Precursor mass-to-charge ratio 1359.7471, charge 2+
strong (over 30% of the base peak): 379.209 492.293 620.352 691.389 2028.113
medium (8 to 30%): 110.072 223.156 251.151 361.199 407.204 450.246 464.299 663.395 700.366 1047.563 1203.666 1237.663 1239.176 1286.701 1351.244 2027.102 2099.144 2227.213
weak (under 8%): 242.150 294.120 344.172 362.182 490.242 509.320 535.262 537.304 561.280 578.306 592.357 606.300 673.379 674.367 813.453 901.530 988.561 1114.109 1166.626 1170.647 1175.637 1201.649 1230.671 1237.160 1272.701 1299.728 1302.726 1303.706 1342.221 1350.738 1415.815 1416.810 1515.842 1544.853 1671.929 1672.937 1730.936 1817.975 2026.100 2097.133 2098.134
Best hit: LQHIQAPLSWELVRPHIYGYAVK
Chance of being right: 0.99
Not ruled out: none
Modifications: none
Elemental formula: C129H196N34O31
Calculated monoisotopic mass: 2717.4806 Da
Share of listed intensity explained: 85%
Cleavages seen: 18 of 22
Organism: Homo sapiens
Observed mass: 2717.480 Da
Stretches of unproven order: L1-Q2, P7-L8, P15-H16, G19-Y20
Annotation:
537.30 y5
700.37 y6
813.45 y7
1047.56 y9
1203.67 y10
1302.73 y11
1415.82 y12
1544.85 y13
1730.94 y14
1817.98 y15
2028.11 y17
2099.14 y18
2227.21 y19
1114.11 y19++
1170.65 y20++
1239.18 y21++
242.15 b2
379.21 b3
492.29 b4
620.35 b5
691.39 b6
901.53 b8
988.56 b9
1515.84 b13
1671.93 b14
1201.65 b20++
1237.16 b21++
1286.70 b22++
1230.67 y21-NH3++
361.20 b3-H2O
362.18 b3-NH3
673.38 b6-H2O
674.37 b6-NH3
464.30 a4
592.36 a5
663.40 a6
1350.74 p-H2O++
1351.24 p-NH3++
223.16 internal HI-CO
251.15 internal HI
450.25 internal HIQA
110.07 immonium H
1237.66 b21++ isotope
1416.81 y12 isotope
1672.94 b14 isotope

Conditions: The biological material was derived from Homo sapiens. Conditions of this sample: material: bladder tissue; method: LC-MS/MS, Q Exactive HF. The sample was digested using trypsin. The technique used to fragment the peptides was HCD.